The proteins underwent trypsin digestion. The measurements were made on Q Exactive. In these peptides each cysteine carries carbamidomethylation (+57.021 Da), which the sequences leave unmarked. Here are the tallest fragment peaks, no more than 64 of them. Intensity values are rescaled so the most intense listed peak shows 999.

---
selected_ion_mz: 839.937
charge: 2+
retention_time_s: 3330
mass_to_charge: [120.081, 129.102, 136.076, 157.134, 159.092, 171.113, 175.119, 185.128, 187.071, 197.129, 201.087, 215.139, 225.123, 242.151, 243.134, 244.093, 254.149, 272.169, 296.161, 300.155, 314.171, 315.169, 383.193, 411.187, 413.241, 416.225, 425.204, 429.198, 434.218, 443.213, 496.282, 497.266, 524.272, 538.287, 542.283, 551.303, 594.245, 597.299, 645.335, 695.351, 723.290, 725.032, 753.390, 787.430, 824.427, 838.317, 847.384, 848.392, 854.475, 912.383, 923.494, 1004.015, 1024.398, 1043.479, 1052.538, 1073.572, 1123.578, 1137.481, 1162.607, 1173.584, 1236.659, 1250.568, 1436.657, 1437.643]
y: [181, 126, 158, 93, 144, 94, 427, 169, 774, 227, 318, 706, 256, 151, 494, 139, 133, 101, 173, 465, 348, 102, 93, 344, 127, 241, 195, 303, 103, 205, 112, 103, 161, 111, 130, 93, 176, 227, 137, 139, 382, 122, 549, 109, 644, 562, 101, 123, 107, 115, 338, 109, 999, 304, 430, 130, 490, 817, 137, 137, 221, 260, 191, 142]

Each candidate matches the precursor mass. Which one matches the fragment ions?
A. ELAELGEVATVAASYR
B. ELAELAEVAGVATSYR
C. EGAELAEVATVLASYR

Selected: B, ELAELAEVAGVATSYR.

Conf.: near certain
Ion assignments:
136.076  Y immonium
175.119  y1
215.139  a2
225.123  b2-H2O
243.134  b2
296.161  b3-H2O
314.171  b3
413.241  int. LAEV
425.204  b4-H2O
443.213  b4
538.287  b5-H2O
597.299  y5
753.390  y7
824.427  y8
923.494  y9
1052.538  y10
1123.578  y11
1236.659  y12
Likely interfering peptide: ELGEILWDECGMAR [z=2] - b3 300.155, b4 429.198, y4 434.218, b5 542.283, y5 594.245, y6 723.290, y7 838.317, y8 1024.398, y9 1137.481, y10 1250.568